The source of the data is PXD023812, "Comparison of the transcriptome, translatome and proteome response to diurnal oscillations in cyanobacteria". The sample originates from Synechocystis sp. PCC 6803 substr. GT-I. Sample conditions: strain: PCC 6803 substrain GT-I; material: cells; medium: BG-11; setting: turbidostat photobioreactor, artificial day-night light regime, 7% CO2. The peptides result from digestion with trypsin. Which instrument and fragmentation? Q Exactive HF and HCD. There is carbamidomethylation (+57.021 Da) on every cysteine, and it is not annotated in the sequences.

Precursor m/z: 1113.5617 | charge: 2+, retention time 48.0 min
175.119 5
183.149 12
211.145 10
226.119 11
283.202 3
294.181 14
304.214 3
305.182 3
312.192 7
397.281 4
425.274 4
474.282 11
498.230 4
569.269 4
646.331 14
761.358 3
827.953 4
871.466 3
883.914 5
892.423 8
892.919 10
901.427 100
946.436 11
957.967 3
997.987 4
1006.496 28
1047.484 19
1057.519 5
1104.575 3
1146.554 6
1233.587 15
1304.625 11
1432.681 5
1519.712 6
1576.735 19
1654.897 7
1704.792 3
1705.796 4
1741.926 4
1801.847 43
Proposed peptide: LTPLPQGSQASVTGQDGDWLR, probability 0.99
Modifications: none | Formula: C96H152N28O33 | Precursor error: +0.5 ppm | Cleavages seen: 16 of 20 | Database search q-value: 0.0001 | Protein: N-acetylmuramoyl-L-alanine amidase (amiA, P73581) | Protein's organism: Synechocystis sp. | Precursor neutral mass: 2225.109 Da | Residues whose order the peaks leave open: L1-T2, G14-Q15, G17-D18, W19-L20
Fragment ions: 175.12 [y1+] | 474.28 [y3+] | 646.33 [y5+] | 761.36 [y6+] | 946.44 [y8+] | 1047.48 [y9+] | 1146.55 [y10+] | 1233.59 [y11+] | 1304.63 [y12+] | 1432.68 [y13+] | 1519.71 [y14+] | 1576.74 [y15+] | 1704.79 [y16+] | 1801.85 [y17+] | 901.43 [y17++] | 957.97 [y18++] | 1006.50 [y19++] | 312.19 [b3+] | 425.27 [b4+] | 892.42 [y17-H2O++] | 892.92 [y17-NH3++] | 997.99 [y19-NH3++] | 294.18 [b3-H2O+] | 397.28 [a4+] | 183.15 [int PL-CO] | 211.15 [int PL] | 226.12 [int PQ] | 498.23 [int PQGSQ] | 569.27 [int PQGSQA] | 1705.80 [y16+ isotope]